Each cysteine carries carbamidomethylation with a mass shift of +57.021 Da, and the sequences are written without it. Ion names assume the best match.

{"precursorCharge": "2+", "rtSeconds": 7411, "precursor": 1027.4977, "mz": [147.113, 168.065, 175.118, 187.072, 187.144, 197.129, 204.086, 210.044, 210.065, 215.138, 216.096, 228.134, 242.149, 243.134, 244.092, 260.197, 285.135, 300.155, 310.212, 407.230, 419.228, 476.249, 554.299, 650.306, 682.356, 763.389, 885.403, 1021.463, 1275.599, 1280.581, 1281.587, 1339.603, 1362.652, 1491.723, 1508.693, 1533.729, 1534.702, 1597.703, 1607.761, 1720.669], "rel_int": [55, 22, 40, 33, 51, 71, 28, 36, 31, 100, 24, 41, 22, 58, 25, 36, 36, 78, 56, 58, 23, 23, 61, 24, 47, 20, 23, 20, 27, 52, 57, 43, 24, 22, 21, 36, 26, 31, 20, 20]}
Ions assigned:
* 147.11 = y1
* 476.25 = y4
* 650.31 = y6
* 763.39 = y7
* 1021.46 = y9
* 1280.58 = y12
* 1508.69 = y14
* 1607.76 = y15
* 187.07 = b2
* 300.16 = b3
* 1491.72 = b14
* 1362.65 = y13-17
* 1281.59 = y12 M+1
First choice: GELFVQ(deam)VTSAEELSSSNQK
Estimated confidence: strong
Other possibilities: nothing close
Modifications: deamidation on Q6; Monoisotopic mass: 2052.9851 Da; Bonds covered: 11 of 18; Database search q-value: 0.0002; Order not shown by the fragments: G1-E2, Q6-V7, T8-A10, S16-Q18

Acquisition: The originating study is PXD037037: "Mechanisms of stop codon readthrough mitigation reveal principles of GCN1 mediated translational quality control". Species listed for the study: Caenorhabditis elegans and Homo sapiens. The protease here was trypsin. Fragment spectra were generated by HCD and measured on Q Exactive HF.